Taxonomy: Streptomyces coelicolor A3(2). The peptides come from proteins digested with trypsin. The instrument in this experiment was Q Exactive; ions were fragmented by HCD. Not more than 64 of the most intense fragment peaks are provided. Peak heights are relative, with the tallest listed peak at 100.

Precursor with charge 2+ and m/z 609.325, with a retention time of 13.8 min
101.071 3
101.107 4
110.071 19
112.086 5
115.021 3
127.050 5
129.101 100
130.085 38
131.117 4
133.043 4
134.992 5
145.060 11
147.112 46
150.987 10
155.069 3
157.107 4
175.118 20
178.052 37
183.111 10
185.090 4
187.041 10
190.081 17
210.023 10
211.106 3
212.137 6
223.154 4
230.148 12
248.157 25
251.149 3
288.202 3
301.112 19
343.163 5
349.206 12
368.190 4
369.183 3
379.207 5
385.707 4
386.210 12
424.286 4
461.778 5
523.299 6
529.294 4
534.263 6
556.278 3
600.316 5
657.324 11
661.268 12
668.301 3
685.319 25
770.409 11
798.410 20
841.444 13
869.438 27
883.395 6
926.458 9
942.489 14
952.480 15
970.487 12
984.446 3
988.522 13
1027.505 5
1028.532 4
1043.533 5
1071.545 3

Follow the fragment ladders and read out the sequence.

A precursor at m/z 609.325 with charge 2+ means a neutral mass of 1216.635 Da.

Stepping through the y ions from the C-terminus, beginning from water plus a proton (19.018):
y1 147.112: +128.094 = K
y2 248.157: +101.045 = T
y3 349.206: +101.049 = T
Delta (MH+ - last y): 868.44 = a gap of unknown composition

Series: b; read from: N-terminus; start: a proton (1.007):
b2 301.112: +300.105 = possibly H + Y, or N + W
b4 556.278: +255.166 = possibly R + V
b5 685.319: +129.041 = E
b6 798.410: +113.091 = L/I
b7 869.438: +71.028 = A
b8 970.487: +101.049 = T
b9 1071.545: +101.058 = T
Gap from the last b ion to MH+ - H2O: 128.09 = K

These singly charged ions give only part of the sequence: [300.105 Da][255.166 Da]ELATTK. L stands for leucine or isoleucine, which have the same mass.

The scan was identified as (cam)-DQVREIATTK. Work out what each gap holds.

Gap 300.105 -> (cam)-DQ (300.107)
Gap 255.166 -> VR (255.170)
Its calculated mass is 1216.641 Da, and the precursor gives 1216.635.

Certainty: 0.85
Lower-ranked matches: D(cam)QVREIATTK (prob. 0.05)
Identified fragments (best match): immonium Q (101.071), immonium K (101.107), immonium R-NH3 (112.086), y1-H2O (129.101), y1-NH3 (130.085), a1 (145.060), y1 (147.112), y2-H2O (230.148), y2 (248.157), b2 (301.112), b5 2+ (343.163), y3 (349.206), y9 2+ (523.299), b4 (556.278), p-H2O 2+ (600.316), a5 (657.324), b5-NH3 (668.301), b5 (685.319), a6 (770.409), b6 (798.410), a7 (841.444), b7 (869.438), a8 (942.489), b8-H2O (952.480), b8 (970.487), a9 (1043.533), b9 (1071.545)